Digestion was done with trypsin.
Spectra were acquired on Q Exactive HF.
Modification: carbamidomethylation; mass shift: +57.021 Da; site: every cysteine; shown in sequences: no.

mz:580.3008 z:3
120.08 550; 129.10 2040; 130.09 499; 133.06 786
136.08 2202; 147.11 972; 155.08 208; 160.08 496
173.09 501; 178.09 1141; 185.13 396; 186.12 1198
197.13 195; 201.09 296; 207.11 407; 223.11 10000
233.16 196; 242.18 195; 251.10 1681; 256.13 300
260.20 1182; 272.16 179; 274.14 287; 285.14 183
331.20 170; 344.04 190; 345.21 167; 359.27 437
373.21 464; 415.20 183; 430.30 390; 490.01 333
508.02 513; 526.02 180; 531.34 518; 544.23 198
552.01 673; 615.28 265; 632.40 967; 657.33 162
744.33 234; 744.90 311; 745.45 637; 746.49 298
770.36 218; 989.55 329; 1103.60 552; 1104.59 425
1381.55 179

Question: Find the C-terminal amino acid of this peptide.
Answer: Lysine (K)

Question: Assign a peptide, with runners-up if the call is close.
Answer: SYAEGKNDELTTAVIK (99%)

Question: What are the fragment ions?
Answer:
147.11: y1 +K
260.20: y2 +I
359.27: y3 +V
430.30: y4 +A
531.34: y5 +T
632.40: y6 +T
989.55: y9 +DEL
1103.60: y10 +N
744.90: y14^2
251.10: b2 +SY
129.10: y1-18
130.09: y1-17
223.11: a2
155.08: internal TA-18
173.09: internal TA
186.12: internal GK
201.09: internal AE
256.13: internal TTA-18
274.14: internal TTA
373.21: internal TTAV
415.20: internal GKND
136.08: immonium Y

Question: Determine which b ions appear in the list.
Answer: b2.